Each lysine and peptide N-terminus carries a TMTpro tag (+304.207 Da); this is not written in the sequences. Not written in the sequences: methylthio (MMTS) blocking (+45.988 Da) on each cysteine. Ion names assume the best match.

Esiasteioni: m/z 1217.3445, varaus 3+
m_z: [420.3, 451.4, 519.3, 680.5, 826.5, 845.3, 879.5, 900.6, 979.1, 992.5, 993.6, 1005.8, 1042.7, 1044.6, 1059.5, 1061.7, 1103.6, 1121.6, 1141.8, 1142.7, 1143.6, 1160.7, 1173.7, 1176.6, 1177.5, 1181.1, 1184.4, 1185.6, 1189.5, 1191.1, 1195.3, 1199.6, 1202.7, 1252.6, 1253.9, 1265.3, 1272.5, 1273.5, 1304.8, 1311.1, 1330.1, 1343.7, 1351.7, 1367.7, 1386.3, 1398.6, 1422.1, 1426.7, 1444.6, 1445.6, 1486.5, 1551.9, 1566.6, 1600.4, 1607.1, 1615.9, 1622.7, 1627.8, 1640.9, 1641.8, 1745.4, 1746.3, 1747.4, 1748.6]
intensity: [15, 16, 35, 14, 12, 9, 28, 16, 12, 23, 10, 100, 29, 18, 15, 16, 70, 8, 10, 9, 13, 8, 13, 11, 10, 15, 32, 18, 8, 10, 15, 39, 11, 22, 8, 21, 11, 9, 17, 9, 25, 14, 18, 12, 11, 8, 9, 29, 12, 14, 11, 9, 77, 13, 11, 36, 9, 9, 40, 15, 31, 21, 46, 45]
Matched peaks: 1005.8 y12^2+ | 1566.6 y23^2+ | 1103.6 y14^2+ | 1640.9 b13 | 1199.6 b17^2+ | 1615.9 y24^2+ | 519.3 b2 | 1042.7 b7 | 1426.7 b11-H2O | 879.5 y5 | 1330.1 b19^2+ | 992.5 y6 | 1252.6 y8 | 1265.3 b18^2+ | 1304.8 y18^2+ | 451.4 y1 | 900.6 y10^2+ | 1641.8 b13 13C | 420.3 b1 | 680.5 y3 | 1343.7 b10 | 1600.4 b24^2+ | 1143.6 b8 | 826.5 b5 | 1367.7 y9 | 1444.6 b11 | 1272.5 b9 | 1386.3 b20^2+ | 993.6 y6 13C | 1422.1 b21^2+ | 1273.5 b9 13C | 1121.6 y7
Suggested sequence: DVPPLSETEATPVPIKDMEIAQTQK, probability 0.99
Modifications: only the fixed ones
Precursor mass error: +0.3 ppm
Explained intensity: 62%
Bond coverage: 18 of 24
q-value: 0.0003
Observed mass: 3649.012 Da
Residues whose order the peaks leave open: P3-L5, S6-E7, P12-V13, P14-I15, T23-Q24

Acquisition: Species of origin: Homo sapiens. Sample conditions: strain: neuroblastoma cell line expressing inducible ALK-BirA*; material: cells; extract: streptavidin pull-down of biotinylated proteins. For digestion, trypsin was used. Instrument and fragmentation method: Orbitrap Fusion Lumos, CID. MS2 resolution: low (0.5 m/z tolerance).